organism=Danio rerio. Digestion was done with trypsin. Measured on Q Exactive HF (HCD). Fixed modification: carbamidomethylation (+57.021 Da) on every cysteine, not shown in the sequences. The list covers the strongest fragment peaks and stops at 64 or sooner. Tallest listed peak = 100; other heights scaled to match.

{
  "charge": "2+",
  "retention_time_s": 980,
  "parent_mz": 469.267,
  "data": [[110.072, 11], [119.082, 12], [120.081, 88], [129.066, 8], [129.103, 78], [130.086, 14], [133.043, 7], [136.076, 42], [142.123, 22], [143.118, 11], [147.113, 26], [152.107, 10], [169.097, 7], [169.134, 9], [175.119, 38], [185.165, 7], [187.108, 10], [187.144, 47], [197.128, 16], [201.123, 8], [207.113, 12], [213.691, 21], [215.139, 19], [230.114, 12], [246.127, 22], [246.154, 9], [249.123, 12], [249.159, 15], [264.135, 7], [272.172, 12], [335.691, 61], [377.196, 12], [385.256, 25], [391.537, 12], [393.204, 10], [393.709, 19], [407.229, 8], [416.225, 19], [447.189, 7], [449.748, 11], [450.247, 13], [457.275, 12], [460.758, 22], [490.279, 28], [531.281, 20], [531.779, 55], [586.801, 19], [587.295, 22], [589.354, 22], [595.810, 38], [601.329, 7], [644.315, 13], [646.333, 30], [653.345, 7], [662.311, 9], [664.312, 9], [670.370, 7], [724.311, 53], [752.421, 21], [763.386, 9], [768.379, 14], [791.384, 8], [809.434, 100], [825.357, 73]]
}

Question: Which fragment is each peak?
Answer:
175.12: y1
246.15: y2
377.20: y3
490.28: y4
589.35: y5
752.42: y6
809.43: y7
169.10: b2-17
272.17: b5-18(2+)
460.76: precursor-17(2+)
136.08: immonium Y

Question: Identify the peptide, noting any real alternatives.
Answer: KGYVLMAR
Certainty: high, 99%
Also possible: none in contention

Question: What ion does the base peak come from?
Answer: Ion: y7. m/z: 809.434. Corresponds to the last 7 residues (GYVLMAR), charge 1+.

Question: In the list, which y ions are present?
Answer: y1, y2, y3, y4, y5, y6 and y7.

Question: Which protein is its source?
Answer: Cathepsin K (ctsk, Q568D6), residues 309 to 316.